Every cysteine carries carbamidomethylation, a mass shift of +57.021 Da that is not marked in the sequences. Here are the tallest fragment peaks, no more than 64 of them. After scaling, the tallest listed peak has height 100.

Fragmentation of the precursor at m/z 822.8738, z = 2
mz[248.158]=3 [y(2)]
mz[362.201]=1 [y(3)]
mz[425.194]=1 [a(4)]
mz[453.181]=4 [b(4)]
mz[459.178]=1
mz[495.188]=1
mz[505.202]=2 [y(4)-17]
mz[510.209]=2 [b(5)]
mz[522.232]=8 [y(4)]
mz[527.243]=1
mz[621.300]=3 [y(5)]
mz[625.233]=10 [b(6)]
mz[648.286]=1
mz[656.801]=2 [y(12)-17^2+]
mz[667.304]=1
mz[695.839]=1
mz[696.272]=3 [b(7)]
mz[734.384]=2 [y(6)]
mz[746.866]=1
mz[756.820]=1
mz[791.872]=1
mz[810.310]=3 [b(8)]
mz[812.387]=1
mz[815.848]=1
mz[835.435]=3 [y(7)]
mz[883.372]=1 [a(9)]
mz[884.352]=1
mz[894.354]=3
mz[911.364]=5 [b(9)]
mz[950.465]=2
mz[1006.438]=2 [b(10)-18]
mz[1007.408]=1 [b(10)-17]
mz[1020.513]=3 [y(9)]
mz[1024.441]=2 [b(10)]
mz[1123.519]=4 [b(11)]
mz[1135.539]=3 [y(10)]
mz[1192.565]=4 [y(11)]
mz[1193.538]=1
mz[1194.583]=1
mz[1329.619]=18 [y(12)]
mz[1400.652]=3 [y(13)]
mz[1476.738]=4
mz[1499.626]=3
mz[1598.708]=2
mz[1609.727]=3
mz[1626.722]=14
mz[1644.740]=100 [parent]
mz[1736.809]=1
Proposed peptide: FN[-17.0265]AHGDANTIVCNTK 75%
Measured neutral mass: 1643.733 Da

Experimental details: Source species: Mus musculus. Sample conditions: material: sperm from caudal epididymis; time: 8 weeks old; multiplexed genotypes: Tmem232 knockout and wild type. Enzyme: trypsin. Instrument for these spectra: timsTOF Pro. Charge deconvolution was applied to those fragments whose charge was readable.